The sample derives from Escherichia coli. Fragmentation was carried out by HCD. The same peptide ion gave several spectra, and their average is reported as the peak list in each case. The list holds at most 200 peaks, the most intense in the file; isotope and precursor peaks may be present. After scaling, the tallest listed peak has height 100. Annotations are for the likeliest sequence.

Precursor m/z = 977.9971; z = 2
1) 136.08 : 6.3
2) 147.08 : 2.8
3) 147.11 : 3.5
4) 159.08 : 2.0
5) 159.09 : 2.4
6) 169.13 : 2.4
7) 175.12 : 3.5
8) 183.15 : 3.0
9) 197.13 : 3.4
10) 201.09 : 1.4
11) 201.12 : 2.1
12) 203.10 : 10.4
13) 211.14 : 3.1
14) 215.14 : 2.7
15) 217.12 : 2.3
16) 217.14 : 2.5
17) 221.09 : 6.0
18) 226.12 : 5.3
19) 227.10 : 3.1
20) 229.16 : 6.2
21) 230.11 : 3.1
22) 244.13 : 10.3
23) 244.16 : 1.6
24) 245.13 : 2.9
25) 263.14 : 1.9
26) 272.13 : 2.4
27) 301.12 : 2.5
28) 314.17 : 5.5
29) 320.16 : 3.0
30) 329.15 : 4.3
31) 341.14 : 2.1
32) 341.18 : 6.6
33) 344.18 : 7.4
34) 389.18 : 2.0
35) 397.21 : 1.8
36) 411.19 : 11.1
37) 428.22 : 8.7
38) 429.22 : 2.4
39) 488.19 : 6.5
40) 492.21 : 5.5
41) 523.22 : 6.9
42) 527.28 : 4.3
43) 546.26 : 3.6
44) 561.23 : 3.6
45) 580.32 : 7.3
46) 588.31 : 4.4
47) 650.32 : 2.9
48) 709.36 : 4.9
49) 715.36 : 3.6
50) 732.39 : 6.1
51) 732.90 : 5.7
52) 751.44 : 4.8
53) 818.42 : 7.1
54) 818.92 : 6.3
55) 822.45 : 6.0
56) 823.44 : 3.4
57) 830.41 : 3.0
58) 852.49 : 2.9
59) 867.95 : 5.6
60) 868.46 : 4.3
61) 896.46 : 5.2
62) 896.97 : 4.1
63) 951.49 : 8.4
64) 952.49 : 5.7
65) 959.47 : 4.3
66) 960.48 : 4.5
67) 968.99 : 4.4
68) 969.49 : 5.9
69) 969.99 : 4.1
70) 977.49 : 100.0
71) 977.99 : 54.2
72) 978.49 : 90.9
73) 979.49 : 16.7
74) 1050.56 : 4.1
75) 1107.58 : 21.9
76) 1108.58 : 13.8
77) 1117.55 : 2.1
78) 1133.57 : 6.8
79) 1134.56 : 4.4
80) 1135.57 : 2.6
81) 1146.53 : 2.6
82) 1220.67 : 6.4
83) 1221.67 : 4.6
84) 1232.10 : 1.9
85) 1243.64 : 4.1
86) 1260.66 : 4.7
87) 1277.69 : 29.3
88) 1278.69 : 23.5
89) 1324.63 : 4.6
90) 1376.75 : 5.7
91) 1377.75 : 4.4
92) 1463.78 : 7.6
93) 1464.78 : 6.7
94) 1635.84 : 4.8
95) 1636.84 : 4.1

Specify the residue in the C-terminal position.
K, that is, lysine.

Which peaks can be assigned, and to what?
147.11: y1 +K
580.32: y4 +NRY
709.36: y5 +E
822.45: y6 +L
951.49: y7 +E
1050.56: y8 +V
1107.58: y9 +G
1220.67: y10 +L
1277.69: y11 +G
1376.75: y12 +V
1463.78: y13 +S
732.39: y13²⁺
1635.84: y15 +GD
818.42: y15²⁺
867.95: y16²⁺ +V
896.46: y17²⁺ +G
221.09: b2 +YG
320.16: b3 +V
492.21: b5 +GD
1260.66: y11-NH3
561.23: b6-H2O
830.41: b9-H2O
968.99: precursor-H2O²⁺
969.49: precursor-NH3²⁺
977.99: precursor²⁺
226.12: internal-SVG-H2O
244.13: internal-SVG
272.13: internal-VGD
329.15: internal-GVGD
136.08: Y immonium
245.13: internal-SVG+i
732.90: y13²⁺+i
818.92: y15²⁺+i
823.44: y6+i
868.46: y16²⁺+i
896.97: y17²⁺+i
952.49: y7+i
969.99: precursor-NH3²⁺+i
978.49: precursor²⁺+i
1108.58: y9+i
1221.67: y10+i
1278.69: y11+i
1377.75: y12+i
1464.78: y13+i
1636.84: y15+i

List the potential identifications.
YGVGDSVGLGVELENRYK 0.99

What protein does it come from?
Nitrite reductase (NADH) large subunit (nirB, P08201), residues 649 to 666.

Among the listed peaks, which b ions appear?
b2, b3 and b5.